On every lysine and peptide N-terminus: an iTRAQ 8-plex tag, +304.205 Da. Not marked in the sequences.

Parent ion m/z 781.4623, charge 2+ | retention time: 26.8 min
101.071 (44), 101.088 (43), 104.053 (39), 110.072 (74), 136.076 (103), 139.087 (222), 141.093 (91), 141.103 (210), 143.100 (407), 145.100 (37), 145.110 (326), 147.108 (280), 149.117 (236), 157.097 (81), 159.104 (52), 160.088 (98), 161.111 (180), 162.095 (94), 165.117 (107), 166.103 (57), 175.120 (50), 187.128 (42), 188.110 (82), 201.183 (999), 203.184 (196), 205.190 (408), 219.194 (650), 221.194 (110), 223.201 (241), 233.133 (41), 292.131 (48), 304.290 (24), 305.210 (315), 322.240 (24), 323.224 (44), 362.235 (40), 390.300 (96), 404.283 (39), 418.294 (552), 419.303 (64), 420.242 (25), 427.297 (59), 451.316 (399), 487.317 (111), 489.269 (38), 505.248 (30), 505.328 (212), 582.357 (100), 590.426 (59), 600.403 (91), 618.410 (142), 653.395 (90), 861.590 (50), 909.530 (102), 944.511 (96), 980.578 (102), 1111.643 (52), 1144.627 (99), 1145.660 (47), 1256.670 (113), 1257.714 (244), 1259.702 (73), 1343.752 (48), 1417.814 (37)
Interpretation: ISIYQAMK (confidence 50%); alternatively LSIYQAMK (confidence 50%)
The I/L forms fit the peaks equally well.
Observed mass: 1560.910 Da
Peak identities (first sequence): 451.316 y1 | 582.357 y2 | 653.395 y3 | 944.511 y5 | 1144.627 y7 | 418.294 b1 | 505.328 b2 | 618.410 b3 | 909.530 b5 | 980.578 b6 | 487.317 b2-18 | 600.403 b3-18 | 390.300 a1 | 101.071 imm Q | 104.053 imm M | 136.076 imm Y | 305.210 tag ion

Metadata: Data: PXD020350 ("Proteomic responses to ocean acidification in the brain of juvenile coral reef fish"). Organism of origin: Acanthochromis polyacanthus. Conditions of this sample: material: whole brain; time: juvenile, 5 weeks old; extract: protein, tryptic peptides, SCX fractionated; mixed channels: control and elevated CO2 (short-term, long-term, inter-generational) for sensitive and tolerant parental phenotypes. For digestion, trypsin was used. MS instrument: Q Exactive HF.